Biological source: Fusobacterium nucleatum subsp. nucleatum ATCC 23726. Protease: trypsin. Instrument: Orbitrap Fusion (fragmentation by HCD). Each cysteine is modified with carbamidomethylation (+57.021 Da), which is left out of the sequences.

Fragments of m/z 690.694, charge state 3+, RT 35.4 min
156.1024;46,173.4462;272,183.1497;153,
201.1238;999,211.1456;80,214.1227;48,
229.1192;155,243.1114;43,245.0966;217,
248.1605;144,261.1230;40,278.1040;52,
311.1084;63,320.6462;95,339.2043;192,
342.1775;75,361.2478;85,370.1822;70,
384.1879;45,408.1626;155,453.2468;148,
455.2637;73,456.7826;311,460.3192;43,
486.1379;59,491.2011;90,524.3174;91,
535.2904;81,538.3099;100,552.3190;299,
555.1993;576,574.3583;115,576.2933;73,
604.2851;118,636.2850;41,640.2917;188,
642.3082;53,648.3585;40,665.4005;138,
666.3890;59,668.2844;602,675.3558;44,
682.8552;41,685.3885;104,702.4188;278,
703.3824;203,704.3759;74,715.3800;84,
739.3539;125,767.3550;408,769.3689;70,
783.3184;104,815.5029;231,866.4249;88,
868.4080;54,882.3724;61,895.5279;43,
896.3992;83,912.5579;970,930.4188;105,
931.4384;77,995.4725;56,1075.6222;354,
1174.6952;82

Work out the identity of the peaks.
201.1238 → a2
912.5579 → y8
668.2844 → PM[+15.9949]YM[+15.9949]I internal
555.1993 → PM[+15.9949]YM[+15.9949] internal
767.3550 → PM[+15.9949]YM[+15.9949]IV internal
1075.6222 → y9
456.7826 → y8(2+)
552.3190 → PLQNV internal
702.4188 → y6
815.5029 → y7
245.0966 → PM[+15.9949] internal
339.2043 → PLQ internal
229.1192 → b2
408.1626 → PM[+15.9949]Y internal
183.1497 → IP-28 internal
453.2468 → PLQN internal
248.1605 → y2
665.4005 → PLQNVI internal
574.3583 → y5
685.3885 → y6-17
783.3184 → b6
538.3099 → y9(2+)
361.2478 → y3
896.3992 → b7
1174.6952 → y10
211.1456 → IP internal
342.1775 → QNV internal
455.2637 → LQNV internal
311.1084 → M[+15.9949]Y internal
995.4725 → b8
243.1114 → QN internal
460.3192 → y4
895.5279 → y8-17
636.2850 → b5
261.1230 → YP internal

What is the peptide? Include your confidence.
1. DIPM[+15.9949]YM[+15.9949]IVYPLQNVITK - very strong

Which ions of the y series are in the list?
y2, y3, y4, y5, y6, y7, y8, y9 and y10.

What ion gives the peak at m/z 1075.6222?
The ion observed at m/z 1075.6222 is y9. It represents the last 9 residues (YPLQNVITK), charge 1+.

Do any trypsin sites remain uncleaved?
Count: 0.